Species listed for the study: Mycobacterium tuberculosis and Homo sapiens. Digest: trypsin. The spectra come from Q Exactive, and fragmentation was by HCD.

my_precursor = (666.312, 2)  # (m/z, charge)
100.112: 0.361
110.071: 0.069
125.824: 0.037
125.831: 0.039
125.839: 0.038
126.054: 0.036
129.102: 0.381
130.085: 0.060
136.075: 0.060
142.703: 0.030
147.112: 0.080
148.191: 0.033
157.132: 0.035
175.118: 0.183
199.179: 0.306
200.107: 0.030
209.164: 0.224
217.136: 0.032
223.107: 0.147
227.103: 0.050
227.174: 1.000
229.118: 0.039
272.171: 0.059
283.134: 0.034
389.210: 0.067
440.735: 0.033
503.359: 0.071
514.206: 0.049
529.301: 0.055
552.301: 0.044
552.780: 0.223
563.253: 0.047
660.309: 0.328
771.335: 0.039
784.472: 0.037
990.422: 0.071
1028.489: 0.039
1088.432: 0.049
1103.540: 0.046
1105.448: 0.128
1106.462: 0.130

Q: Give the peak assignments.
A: 129.10: y1-H2O, 130.09: y1-NH3, 147.11: y1, 199.18: a2, 209.16: b2-H2O, 227.10: EP internal, 227.17: b2, 229.12: LD internal, 389.21: y4, 514.21: PC[Propionamide]GGQ internal, 563.25: y5, 660.31: y6, 771.34: y7-H2O, 990.42: y9, 1088.43: y10-NH3, 1105.45: y10

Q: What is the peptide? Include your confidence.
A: ILDSNEPC[Propionamide]GGQK, 0.90

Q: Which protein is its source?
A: Alpha-2-macroglobulin-like protein 1 (A2ML1, A8K2U0, Homo sapiens), residues 874 to 885.

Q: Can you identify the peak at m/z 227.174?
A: The peak at m/z 227.174 is assigned to b2, which represents the first 2 residues (IL), charge 1+.